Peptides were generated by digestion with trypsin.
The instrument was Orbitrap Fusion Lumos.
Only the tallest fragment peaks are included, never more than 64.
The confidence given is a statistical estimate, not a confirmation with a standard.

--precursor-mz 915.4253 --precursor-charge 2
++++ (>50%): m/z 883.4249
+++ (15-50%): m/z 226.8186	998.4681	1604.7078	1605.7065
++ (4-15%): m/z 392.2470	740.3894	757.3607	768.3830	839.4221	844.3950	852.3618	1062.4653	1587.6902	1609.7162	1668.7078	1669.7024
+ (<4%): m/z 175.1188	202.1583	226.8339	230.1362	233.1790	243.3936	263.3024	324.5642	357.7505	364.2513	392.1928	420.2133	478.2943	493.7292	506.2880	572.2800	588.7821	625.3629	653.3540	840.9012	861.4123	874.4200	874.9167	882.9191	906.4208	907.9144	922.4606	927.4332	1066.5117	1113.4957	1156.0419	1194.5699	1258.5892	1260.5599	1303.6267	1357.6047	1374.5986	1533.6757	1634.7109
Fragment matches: {"y1 +R": 175.1188, "y4 +YYA": 572.2800, "y6 +GQ": 757.3607, "y7 +S": 844.3950, "y9 +AM[+15.9949]": 1062.4653, "b1 +[+304.2071]-S": 392.2470, "b2 +N": 506.2880, "b3 +F": 653.3540, "b4 +D": 768.3830, "b5 +A": 839.4221, "y3-NH3": 392.1928, "y8-CH4SO": 927.4332, "y9-CH4SO": 998.4681, "y11-CH4SO": 1260.5599, "y12-CH4SO": 1374.5986, "b6-CH4SO": 922.4606, "b8-CH4SO": 1066.5117, "b8-NH3": 1113.4957, "b9-CH4SO": 1194.5699, "a1": 364.2513, "a2": 478.2943, "a3": 625.3629, "a4": 740.3894, "p-CH4SO²⁺": 883.4249, "p-H2O²⁺": 906.4208}
Call: [+304.2071]-SNFDAM[+15.9949]SGQYYAR
Confidence: very strong, 99%
Formula: C73[13C]7H117N19[15N]2O26S; Theoretical neutral mass: 1828.8375 Da; Intensity explained: 55%; Precursor neutral mass: 1828.836 Da